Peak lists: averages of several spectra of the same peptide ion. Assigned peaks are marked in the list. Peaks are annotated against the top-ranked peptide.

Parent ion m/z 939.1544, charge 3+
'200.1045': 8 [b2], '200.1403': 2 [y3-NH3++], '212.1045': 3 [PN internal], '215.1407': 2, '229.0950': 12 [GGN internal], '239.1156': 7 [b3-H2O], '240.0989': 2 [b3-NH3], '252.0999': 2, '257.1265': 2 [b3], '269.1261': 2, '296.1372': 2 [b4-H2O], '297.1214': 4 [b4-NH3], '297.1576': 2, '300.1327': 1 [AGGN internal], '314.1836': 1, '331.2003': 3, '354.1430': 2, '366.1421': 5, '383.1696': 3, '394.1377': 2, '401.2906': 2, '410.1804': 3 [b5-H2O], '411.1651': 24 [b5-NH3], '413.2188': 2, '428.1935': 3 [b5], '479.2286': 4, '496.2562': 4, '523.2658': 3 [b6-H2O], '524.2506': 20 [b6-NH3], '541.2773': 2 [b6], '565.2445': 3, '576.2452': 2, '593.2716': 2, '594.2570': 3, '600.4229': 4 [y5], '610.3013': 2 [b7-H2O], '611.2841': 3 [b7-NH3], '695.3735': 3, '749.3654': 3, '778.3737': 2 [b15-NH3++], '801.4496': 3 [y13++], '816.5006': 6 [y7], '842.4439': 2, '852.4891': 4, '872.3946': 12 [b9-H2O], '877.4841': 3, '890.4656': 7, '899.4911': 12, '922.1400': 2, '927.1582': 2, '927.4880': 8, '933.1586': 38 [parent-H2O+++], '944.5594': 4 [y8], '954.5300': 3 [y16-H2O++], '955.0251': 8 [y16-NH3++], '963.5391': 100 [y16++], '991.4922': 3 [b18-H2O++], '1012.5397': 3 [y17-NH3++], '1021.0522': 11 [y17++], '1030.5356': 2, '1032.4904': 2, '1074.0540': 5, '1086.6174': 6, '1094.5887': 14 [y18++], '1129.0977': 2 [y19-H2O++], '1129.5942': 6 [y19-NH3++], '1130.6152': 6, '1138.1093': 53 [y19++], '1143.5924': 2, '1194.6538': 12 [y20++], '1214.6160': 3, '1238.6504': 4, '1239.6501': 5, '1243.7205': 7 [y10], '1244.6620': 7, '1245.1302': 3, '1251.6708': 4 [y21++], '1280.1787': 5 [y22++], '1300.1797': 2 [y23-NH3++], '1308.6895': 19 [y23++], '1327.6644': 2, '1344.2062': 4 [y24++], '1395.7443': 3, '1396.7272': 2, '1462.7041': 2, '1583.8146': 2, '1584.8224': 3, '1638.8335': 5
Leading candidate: QAGGNISFDPNIRSDLWQSEALLRK
Confidence: almost certain
Formula: C123H195N37O39
Explained intensity: 73%

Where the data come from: The material is from Escherichia coli. Precursor fragmentation: HCD.